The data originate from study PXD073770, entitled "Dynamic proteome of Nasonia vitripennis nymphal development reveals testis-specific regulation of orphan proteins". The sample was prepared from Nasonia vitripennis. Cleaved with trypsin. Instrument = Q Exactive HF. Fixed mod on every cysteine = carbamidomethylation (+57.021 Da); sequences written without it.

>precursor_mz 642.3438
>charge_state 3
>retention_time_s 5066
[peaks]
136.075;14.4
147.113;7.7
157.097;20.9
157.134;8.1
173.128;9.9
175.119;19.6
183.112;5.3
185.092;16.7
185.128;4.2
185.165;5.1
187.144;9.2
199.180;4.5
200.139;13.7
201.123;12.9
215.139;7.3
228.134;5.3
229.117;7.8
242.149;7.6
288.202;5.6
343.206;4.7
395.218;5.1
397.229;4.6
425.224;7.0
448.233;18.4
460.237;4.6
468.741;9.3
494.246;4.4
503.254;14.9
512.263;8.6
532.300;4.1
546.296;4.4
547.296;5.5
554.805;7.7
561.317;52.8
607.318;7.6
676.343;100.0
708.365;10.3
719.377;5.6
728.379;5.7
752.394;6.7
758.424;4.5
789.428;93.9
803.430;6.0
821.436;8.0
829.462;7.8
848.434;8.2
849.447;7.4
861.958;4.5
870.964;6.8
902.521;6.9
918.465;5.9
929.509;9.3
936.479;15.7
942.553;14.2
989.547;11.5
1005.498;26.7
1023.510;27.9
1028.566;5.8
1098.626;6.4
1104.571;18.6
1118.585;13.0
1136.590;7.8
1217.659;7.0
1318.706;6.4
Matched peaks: 175.12 (y1+ +R); 288.20 (y2+ +L); 448.23 (y3+ +C); 561.32 (y4+ +L); 676.34 (y5+ +D); 789.43 (y6+ +L); 395.22 (y6++); 902.52 (y7+ +I); 989.55 (y8+ +S); 1104.57 (y9+ +D); 1217.66 (y10+ +I); 1318.71 (y11+ +T); 728.38 (y12++ +H); 870.96 (y15++ +SVV); 185.09 (b2+ +SP); 607.32 (b6+); 708.37 (b7+ +T); 936.48 (b9+ +ID); 468.74 (b9++); 1023.51 (b10+ +S); 512.26 (b10++); 1136.59 (b11+ +I); 719.38 (y12-H2O++); 861.96 (y15-H2O++); 803.43 (b8-H2O+); 918.47 (b9-H2O+); 1005.50 (b10-H2O+); 503.25 (b10-H2O++); 1118.59 (b11-H2O+); 157.10 (a2+); 173.13 (int(SI-CO)); 183.11 (int(SI-H2O)); 187.14 (int(TI-CO)); 201.12 (int(SI)); 215.14 (int(TI)); 229.12 (int(ID))
Best candidate: SPSVVHTIDSILDLCLR, 0.99
Mods: only the fixed ones
Monoisotopic mass: 1924.0088 Da
Precursor mass error: +0.4 ppm
Bonds covered: 13 of 16
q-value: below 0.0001
Taxon: Nasonia vitripennis
Observed mass: 1924.010 Da
Probably mixed in: ALGVLANLVWAR (2+), giving 185.13 (b2+); 242.15 (b3+); 758.42 (y6+); 829.46 (y7+); 942.55 (y8+)